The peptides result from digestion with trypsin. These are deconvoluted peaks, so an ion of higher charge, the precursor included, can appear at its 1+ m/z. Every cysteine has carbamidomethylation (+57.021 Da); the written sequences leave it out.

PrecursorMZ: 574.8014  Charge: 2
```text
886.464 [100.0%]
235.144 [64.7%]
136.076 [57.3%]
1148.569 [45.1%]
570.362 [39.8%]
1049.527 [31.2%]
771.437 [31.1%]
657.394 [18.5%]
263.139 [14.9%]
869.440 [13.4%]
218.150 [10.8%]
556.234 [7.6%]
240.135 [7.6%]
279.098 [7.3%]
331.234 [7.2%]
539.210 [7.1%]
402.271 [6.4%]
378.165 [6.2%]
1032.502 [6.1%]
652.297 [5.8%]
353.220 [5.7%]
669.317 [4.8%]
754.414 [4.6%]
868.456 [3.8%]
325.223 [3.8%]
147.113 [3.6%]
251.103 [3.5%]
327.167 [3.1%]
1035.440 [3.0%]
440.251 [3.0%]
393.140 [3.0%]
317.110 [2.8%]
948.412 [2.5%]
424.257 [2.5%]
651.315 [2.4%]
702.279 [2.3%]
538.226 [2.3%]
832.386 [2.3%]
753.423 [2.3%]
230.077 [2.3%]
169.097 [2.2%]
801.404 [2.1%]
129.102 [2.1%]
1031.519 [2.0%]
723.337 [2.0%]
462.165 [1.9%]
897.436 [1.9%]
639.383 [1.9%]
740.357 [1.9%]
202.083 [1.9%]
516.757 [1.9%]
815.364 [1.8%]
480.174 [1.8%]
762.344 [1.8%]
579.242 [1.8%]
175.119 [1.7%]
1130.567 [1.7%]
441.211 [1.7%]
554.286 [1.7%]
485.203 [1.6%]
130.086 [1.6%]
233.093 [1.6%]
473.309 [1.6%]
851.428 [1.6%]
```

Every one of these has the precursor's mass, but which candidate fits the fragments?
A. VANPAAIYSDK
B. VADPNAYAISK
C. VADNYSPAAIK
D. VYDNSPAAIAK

D. Per candidate, the matched b and y ions number 2 for A, 2 for B, 4 for C and 13 for D.

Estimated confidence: 0.99
Fragment ions: 129.102 -> y_1-18, 130.086 -> y_1-17, 136.076 -> imm Y, 147.113 -> y_1, 169.097 -> int(PA), 202.083 -> int(NS), 218.150 -> y_2, 230.077 -> int(DN), 235.144 -> a_2, 240.135 -> int(PAA), 251.103 -> int(YD-28), 263.139 -> b_2, 279.098 -> int(YD), 317.110 -> int(DNS), 327.167 -> int(SPAA), 331.234 -> y_3, 353.220 -> int(PAAI), 378.165 -> b_3, 393.140 -> int(YDN), 402.271 -> y_4, 424.257 -> int(PAAIA), 473.309 -> y_5, 480.174 -> int(YDNS), 516.757 -> y_10-17^2+, 570.362 -> y_6, 579.242 -> b_5, 639.383 -> y_7-18, 657.394 -> y_7, 753.423 -> y_8-18, 754.414 -> y_8-17, 771.437 -> y_8, 868.456 -> y_9-18, 869.440 -> y_9-17, 886.464 -> y_9, 1031.519 -> y_10-18, 1032.502 -> y_10-17, 1049.527 -> y_10